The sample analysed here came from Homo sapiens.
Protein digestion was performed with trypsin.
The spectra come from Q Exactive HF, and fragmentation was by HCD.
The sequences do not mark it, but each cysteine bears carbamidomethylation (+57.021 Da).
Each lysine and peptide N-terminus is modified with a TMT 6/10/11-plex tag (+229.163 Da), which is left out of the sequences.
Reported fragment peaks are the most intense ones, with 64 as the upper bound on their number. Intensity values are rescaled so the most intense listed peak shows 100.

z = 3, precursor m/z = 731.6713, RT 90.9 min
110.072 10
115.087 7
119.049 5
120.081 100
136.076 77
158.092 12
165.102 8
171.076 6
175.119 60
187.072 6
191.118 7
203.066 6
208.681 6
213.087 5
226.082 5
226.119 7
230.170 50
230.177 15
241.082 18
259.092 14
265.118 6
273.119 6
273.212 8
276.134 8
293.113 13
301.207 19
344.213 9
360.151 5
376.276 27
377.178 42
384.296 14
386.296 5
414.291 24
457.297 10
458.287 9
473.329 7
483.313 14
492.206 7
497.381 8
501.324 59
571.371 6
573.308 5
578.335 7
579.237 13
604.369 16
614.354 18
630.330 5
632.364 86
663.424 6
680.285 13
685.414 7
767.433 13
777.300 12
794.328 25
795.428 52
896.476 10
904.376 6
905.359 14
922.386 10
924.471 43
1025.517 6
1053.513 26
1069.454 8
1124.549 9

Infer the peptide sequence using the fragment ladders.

The uncharged mass of the precursor at m/z 731.6713 (3+) is 2191.992 Da.

y series read C-terminus first; origin at water plus a proton (19.018):
y1 175.119: +156.101 = R
y3 377.178: +202.059 = a gap consistent with A + M, or D + S
y4 492.206: +115.028 = D
y5 579.237: +87.031 = S
y6 680.285: +101.048 = T
y7 794.328: +114.043 = N
y8 922.386: +128.058 = Q
y9 1069.454: +147.068 = F
From the last y ion up to MH+: 1123.55 = a gap (residues unknown)

b series, reading in from the N-terminus, initial value a proton (1.007):
b1 301.207: +300.200 = A with the terminal +229.16
b2 414.291: +113.084 = L/I
b3 501.324: +87.033 = S
b4 632.364: +131.040 = M
b5 795.428: +163.064 = Y
b6 924.471: +129.043 = E
b7 1053.513: +129.042 = E
b8 1124.549: +71.036 = A

Reading, N- to C-terminus: ALSMYEEAFQNTSD{202.059}R (unresolved stretches are given as masses). L is written for L/I.

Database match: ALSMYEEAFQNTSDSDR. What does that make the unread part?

- SD: calculated 202.059, observed 202.059
Whole peptide: calculated 2191.989 Da, measured 2191.992.

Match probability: 99%
Peak labels:
120.081: imm. F
632.364: b4+
136.076: imm. Y
175.119: y1+
501.324: b3+
795.428: b5+
230.170: intact tag
924.471: b6+
377.178: y3+
1053.513: b7+
794.328: y7+
414.291: b2+
301.207: b1+
614.354: b4-H2O+
241.082: int(EE-H2O)
604.369: a4+
483.313: b3-H2O+
259.092: int(EE)
905.359: y8-NH3+
293.113: int(YE)
579.237: y5+
680.285: y6+
767.433: a5+
777.300: y7-NH3+
158.092: y1-NH3+
922.386: y8+
896.476: a6+
1124.549: b8+
1069.454: y9+
276.134: int(FQ)
273.212: a1+
492.206: y4+
473.329: a3+
203.066: int(SD)
1025.517: a7+
265.118: int(YE-CO)
273.119: y2-NH3+
904.376: y8-H2O+
360.151: y3-NH3+
386.296: a2+